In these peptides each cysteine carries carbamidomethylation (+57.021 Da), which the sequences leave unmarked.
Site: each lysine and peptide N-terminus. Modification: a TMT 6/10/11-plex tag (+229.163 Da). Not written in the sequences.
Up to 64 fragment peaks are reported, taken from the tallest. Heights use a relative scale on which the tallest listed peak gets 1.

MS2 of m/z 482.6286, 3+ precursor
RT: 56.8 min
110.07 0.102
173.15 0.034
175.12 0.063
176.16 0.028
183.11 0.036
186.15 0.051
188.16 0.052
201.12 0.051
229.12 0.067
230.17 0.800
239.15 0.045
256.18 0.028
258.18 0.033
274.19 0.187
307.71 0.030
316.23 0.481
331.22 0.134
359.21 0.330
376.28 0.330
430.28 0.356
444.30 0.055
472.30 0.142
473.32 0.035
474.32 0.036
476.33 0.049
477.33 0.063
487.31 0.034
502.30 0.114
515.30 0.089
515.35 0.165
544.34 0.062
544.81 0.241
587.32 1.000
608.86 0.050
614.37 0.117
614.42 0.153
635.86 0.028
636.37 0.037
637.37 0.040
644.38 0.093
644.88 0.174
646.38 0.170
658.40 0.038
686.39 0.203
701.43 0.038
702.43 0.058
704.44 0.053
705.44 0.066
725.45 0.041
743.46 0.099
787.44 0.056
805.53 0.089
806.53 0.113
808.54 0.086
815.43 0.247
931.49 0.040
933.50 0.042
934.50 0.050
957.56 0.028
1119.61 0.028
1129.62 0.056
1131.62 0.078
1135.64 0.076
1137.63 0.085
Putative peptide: EIDVEVRK
Assignment confidence: 99%
Modified residues: only the fixed ones; Theoretical neutral mass: 1444.8655 Da; Cleavages seen: 6 of 7; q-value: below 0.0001; Protein: Pyruvate dehydrogenase E1 component subunit alpha, somatic form, mitochondrial (Pdha1, P35486); Location: 337-344; Protein's organism: Mus musculus; Precursor neutral mass: 1444.864 Da; Order not fixed by the main ion series: V6-R7
Identified fragments:
m/z 376.28: y1
m/z 316.23: y3++
m/z 430.28: y5++
m/z 544.34: y7++
m/z 359.21: b1
m/z 472.30: b2
m/z 587.32: b3
m/z 686.39: b4
m/z 815.43: b5
m/z 515.35: y2-NH3
m/z 258.18: y2-NH3++
m/z 614.42: y3-NH3
m/z 307.71: y3-NH3++
m/z 743.46: y4-NH3
m/z 957.56: y6-NH3
m/z 331.22: a1
m/z 444.30: a2
m/z 658.40: a4
m/z 787.44: a5
m/z 201.12: int. ID-CO
m/z 229.12: int. ID
m/z 256.18: int. VR
m/z 230.17: cleaved tag

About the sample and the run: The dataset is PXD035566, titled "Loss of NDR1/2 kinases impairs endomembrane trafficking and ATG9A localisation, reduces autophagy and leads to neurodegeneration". Derived from Mus musculus. Experimental condition: strain: C57BL/6J background; material: hippocampus; time: postnatal day 20; extract: total proteome (phospho-enrichment flow-through), high-pH reversed-phase fraction; tmt mix: 5 control and 5 Ndr1/2 double knockout hippocampi; fraction: high-pH fraction 4. Peptides were produced with trypsin as the protease. Acquired on Orbitrap Eclipse with HCD.